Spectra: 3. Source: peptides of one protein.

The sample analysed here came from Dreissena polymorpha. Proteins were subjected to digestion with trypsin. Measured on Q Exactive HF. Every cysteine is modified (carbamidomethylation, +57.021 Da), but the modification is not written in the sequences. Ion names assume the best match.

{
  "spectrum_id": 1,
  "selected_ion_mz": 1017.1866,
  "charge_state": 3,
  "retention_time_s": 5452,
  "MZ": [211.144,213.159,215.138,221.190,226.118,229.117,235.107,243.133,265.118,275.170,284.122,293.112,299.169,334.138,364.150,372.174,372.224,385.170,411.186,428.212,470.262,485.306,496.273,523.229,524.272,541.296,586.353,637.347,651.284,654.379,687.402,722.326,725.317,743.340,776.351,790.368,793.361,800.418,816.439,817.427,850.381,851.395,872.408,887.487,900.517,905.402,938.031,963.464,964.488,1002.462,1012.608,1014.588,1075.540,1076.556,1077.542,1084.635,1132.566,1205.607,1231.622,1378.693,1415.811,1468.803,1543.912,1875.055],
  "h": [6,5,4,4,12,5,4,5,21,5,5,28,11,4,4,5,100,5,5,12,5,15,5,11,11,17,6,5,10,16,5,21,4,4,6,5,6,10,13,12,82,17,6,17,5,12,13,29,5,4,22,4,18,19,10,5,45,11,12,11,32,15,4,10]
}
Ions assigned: 226.118: int PGA, 275.170: y3+, 299.169: b3+, 372.224: y4+, 411.186: b4-NH3+, 428.212: b4+, 470.262: int NLEL, 485.306: y5+, 524.272: b5-NH3+, 541.296: b5+, 586.353: y6+, 637.347: b6-NH3+, 654.379: b6+, 687.402: y7+, 800.418: b7-NH3+, 816.439: y8+, 887.487: y9+, 1075.540: y11+, 1132.566: y12+, 1231.622: y13+, 1378.693: y14+
Call: ANLELIYGNVENIDLFVGGMAETTLPGAK
P(correct): 0.98
Likely interfering peptide: DFTLNNAISYVCDEGFELIGAAQSTCR/3 at m/z 1017.80, with 364.150: b3+, 523.229: y4+, 651.284: y5+, 722.326: y6+, 776.351: b7+, 793.361: y7+, 850.381: y8+, 963.464: y9+

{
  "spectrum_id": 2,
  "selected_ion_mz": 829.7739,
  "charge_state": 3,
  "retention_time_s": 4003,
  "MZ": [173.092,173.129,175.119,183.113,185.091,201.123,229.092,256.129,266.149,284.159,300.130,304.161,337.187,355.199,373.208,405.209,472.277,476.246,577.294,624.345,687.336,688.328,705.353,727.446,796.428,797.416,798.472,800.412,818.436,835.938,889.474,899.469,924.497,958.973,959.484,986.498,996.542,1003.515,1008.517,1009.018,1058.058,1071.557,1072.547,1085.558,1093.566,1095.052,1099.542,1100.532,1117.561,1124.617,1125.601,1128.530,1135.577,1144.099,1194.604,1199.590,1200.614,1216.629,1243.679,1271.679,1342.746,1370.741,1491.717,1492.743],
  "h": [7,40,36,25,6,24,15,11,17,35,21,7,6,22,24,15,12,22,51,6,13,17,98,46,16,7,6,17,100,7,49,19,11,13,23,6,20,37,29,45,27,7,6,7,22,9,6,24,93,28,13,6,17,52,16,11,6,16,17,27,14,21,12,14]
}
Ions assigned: 173.092: int TA, 173.129: a2+, 175.119: y1+, 183.113: b2-H2O+, 201.123: b2+, 229.092: int NN, 284.159: b3-H2O+, 300.130: int NNA, 304.161: y2+, 355.199: b4-H2O+, 373.208: b4+, 405.209: y3+, 472.277: b5+, 476.246: y4+, 577.294: y5+, 687.336: y6-H2O+, 688.328: y6-NH3+, 705.353: y6+, 727.446: b7+, 818.436: y7+, 889.474: y8+, 958.973: y17++, 986.498: y9-NH3+, 996.542: b10+, 1003.515: y9+, 1008.517: y18++, 1009.018: y18++ M+1, 1058.058: y19++, 1093.566: y20++, 1099.542: y10-H2O+, 1100.532: y10-NH3+, 1117.561: y10+, 1135.577: y21-NH3++, 1144.099: y21++, 1216.629: y11+, 1243.679: a12+, 1271.679: b12+, 1342.746: a13+, 1370.741: b13+
Call: VTTAVVRPGDQFVNNAIQTATER
P(correct): 0.99

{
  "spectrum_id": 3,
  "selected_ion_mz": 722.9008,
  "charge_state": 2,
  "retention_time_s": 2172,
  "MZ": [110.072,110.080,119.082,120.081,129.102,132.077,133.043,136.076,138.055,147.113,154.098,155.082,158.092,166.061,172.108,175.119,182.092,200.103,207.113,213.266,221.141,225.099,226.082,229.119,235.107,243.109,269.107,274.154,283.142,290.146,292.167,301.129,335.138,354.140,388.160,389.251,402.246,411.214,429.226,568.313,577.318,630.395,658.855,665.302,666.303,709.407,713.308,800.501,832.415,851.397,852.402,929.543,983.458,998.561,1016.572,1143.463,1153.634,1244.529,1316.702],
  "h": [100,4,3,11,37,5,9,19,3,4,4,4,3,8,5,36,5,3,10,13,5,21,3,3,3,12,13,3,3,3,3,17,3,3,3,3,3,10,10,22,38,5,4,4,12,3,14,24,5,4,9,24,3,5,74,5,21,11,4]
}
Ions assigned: 110.072: imm(H), 136.076: imm(Y), 158.092: y1-NH3+, 175.119: y1+, 225.099: int HS, 274.154: b2-H2O+, 292.167: b2+, 301.129: int YH, 354.140: int HSE, 388.160: int YHS, 389.251: y3+, 411.214: b3-H2O+, 429.226: b3+, 568.313: y10-H2O++, 577.318: y10++, 630.395: y5+, 658.855: y11++, 800.501: y7+, 929.543: y8+, 998.561: y9-H2O+, 1016.572: y9+, 1153.634: y10+, 1316.702: y11+
Call: KYHSEGIQLTIR
P(correct): 0.99

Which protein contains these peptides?
Peroxidasin (DPMN_039541, A0A9D4CW58).

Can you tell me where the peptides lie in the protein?
KYHSEGIQLTIR (116-127), VTTAVVRPGDQFVNNAIQTATER (156-178), ANLELIYGNVENIDLFVGGMAETTLPGAK (745-773).

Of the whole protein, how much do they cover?
Of the 1017 residues in the protein, the peptides cover 64, or 6%.